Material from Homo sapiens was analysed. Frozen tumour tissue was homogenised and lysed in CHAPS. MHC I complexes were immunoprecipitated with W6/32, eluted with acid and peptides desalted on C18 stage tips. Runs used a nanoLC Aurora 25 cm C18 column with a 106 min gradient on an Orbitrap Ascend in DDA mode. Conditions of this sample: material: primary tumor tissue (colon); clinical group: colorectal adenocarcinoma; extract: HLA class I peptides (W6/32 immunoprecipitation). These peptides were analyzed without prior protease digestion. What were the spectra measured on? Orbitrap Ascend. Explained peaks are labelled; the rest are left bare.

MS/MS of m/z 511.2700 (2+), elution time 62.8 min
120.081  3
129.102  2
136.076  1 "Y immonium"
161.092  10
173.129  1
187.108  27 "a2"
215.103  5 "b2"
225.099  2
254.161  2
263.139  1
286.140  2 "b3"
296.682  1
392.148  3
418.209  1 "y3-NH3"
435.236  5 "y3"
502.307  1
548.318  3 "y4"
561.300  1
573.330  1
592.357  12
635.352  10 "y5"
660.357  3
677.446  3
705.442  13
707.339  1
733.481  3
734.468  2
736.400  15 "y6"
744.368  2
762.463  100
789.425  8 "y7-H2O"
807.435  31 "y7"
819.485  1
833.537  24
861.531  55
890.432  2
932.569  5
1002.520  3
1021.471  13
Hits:
1) DVATSLPRY [99%]
Modified residues: none | Precursor error: +1.4 ppm | Intensity explained: 28% | Bonds covered: 5 of 8 | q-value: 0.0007 | Observed mass: 1020.525 Da | Order taken from the database: D1-V2, P7-Y9
Looks chimeric with: RPLPGALGVAA (2+), giving y2 161.092; b2 254.161; b6 592.357; b7 705.442; b8 762.463; b9 861.531; b10 932.569